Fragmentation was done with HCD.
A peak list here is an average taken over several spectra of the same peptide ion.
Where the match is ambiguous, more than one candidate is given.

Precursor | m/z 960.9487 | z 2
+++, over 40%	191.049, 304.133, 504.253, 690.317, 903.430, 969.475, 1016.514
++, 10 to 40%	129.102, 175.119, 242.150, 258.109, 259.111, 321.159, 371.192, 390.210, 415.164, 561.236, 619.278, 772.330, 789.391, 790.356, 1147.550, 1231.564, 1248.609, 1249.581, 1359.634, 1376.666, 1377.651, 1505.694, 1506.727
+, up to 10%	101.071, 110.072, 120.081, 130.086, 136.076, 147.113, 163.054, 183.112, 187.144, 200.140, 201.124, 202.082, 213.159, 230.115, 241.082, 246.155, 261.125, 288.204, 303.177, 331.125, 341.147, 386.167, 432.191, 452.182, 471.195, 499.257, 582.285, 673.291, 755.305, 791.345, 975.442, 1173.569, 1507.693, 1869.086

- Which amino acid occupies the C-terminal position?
  Arginine [R].

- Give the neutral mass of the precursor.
  With 1.00728 as the proton mass, (m/z − 1.00728) × 2 = 1919.883 Da.

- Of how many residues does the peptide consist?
  A total of 17 residues.

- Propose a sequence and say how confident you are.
  1. (carb)-MIQEQTMLNVADNSGAR (confidence 0.99)

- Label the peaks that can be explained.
  y1 175.119
y2 246.155
y3 303.177
y4 390.210
y5 504.253
y6 619.278
y7 690.317
y8 789.391
y9 903.430
y10 1016.514
y11 1147.550
y12 1248.609
y13 1376.666
y14 1505.694
b5 673.291
b10 1231.564
y13-NH3 1359.634
internal NS 202.082
internal QT 230.115
internal IQ 242.150
internal QE 258.109
internal IQE 371.192
internal QEQ 386.167
internal IQEQ 499.257
Imm-Q 101.071
y13 13C 1377.651

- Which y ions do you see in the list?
  y1, y2, y3, y4, y5, y6, y7, y8, y9, y10, y11, y12, y13 and y14.

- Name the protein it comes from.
  Large ribosomal subunit protein uL14 (rplN, P0ADY3), residues 1 to 17.

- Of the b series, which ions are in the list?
  b5 and b10.

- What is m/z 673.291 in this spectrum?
  For m/z 673.291, the assignment is b5: the first 5 residues (MIQEQ), charge 1+.